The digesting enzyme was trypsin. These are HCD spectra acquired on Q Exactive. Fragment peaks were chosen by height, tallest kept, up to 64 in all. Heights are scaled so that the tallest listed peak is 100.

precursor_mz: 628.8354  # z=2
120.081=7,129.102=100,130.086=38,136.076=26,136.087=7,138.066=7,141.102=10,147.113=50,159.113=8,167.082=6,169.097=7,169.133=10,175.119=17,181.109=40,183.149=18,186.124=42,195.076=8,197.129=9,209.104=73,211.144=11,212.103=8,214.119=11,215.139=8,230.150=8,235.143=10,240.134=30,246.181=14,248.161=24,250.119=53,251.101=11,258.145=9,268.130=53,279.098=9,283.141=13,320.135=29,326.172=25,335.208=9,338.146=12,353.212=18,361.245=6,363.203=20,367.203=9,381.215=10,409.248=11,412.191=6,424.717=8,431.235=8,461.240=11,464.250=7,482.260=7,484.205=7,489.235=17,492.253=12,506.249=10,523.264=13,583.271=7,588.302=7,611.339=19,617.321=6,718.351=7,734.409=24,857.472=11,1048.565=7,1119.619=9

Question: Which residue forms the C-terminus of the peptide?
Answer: That is lysine (K).

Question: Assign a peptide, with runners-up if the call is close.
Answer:
  HAEGKPIDYVK (prob. 0.99)

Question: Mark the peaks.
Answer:
| m/z | ion |
|---|---|
| 129.10 | y_1-H2O |
| 130.09 | y_1-NH3 |
| 136.08 | imm(Y) |
| 147.11 | y_1 |
| 181.11 | a_2 |
| 209.10 | b_2 |
| 246.18 | y_2 |
| 320.14 | b_3-H2O |
| 326.17 | PID internal |
| 338.15 | b_3 |
| 367.20 | b_7(2+) |
| 409.25 | y_3 |
| 424.72 | b_8(2+) |
| 489.24 | PIDY internal |
| 506.25 | b_9(2+) |
| 523.26 | b_5 |
| 588.30 | PIDYV internal |
| 734.41 | y_6 |
| 1048.57 | y_9 |